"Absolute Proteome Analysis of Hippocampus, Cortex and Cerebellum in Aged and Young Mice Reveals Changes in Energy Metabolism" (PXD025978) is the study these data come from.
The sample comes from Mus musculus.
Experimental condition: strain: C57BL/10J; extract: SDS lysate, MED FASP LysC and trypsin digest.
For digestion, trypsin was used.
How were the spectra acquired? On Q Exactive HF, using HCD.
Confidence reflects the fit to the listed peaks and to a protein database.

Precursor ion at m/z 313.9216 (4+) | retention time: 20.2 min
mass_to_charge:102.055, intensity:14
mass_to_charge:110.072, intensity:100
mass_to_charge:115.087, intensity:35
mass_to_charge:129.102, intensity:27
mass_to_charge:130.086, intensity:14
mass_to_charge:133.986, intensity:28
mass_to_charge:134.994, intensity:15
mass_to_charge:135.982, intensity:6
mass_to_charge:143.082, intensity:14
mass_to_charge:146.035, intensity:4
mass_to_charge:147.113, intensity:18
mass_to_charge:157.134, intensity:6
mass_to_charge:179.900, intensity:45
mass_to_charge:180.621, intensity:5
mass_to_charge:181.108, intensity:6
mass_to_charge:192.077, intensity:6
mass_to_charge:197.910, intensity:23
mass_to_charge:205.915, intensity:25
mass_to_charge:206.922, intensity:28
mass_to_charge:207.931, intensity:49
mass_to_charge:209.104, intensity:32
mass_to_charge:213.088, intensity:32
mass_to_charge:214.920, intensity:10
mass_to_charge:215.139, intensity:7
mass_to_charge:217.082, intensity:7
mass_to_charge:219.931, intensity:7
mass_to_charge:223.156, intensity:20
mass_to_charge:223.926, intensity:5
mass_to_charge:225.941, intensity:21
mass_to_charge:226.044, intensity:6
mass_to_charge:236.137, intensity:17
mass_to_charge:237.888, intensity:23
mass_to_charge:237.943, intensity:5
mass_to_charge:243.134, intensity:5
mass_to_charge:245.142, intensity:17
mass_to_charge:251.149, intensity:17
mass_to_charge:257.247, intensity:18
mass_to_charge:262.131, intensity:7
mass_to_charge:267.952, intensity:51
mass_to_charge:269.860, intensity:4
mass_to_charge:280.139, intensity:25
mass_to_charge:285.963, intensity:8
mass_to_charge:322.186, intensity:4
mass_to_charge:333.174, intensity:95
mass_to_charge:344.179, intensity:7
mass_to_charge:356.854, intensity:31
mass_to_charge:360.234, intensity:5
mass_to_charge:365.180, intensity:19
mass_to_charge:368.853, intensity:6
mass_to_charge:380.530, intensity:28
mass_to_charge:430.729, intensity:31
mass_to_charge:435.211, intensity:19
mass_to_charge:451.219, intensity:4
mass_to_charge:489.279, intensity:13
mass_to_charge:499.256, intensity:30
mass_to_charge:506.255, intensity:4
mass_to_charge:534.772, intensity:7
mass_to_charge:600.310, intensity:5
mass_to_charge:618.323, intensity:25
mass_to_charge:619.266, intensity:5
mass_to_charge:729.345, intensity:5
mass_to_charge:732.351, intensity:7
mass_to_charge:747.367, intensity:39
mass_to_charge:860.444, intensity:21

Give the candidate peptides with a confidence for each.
{"LAAHLEEERGK": 0.99}

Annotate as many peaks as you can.
- imm(E), 102.055
- imm(H), 110.072
- int. AA-CO, 115.087
- y1-H2O, 129.102
- y1-NH3, 130.086
- int. AA, 143.082
- y1, 147.113
- a2, 157.134
- y3++, 180.621
- int. AH-CO, 181.108
- int. AH, 209.104
- int. LE-CO, 215.139
- int. HL-CO, 223.156
- y4-H2O++, 236.137
- int. LE, 243.134
- y4++, 245.142
- int. HL, 251.149
- int. AAH, 280.139
- int. AHL, 322.186
- y8+++, 333.174
- y9+++, 356.854
- y3, 360.234
- y6-H2O++, 365.180
- y10+++, 380.530
- y7++, 430.729
- y4, 489.279
- y8++, 499.256
- y9++, 534.772
- y5-H2O, 600.310
- y5, 618.323
- y6-H2O, 729.345
- y6, 747.367
- y7, 860.444

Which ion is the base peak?
m/z 110.072 is identified as imm(H), representing the immonium ion of histidine.

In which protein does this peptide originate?
Cortactin-binding protein 2 (Cttnbp2, B9EJA2), residues 155 to 165.

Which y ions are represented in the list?
y1, y3, y4, y5, y6, y7, y8, y9 and y10.

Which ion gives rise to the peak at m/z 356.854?
The identity of the m/z 356.854 peak is y9+++: the last 9 residues (AHLEEERGK), charge 3+.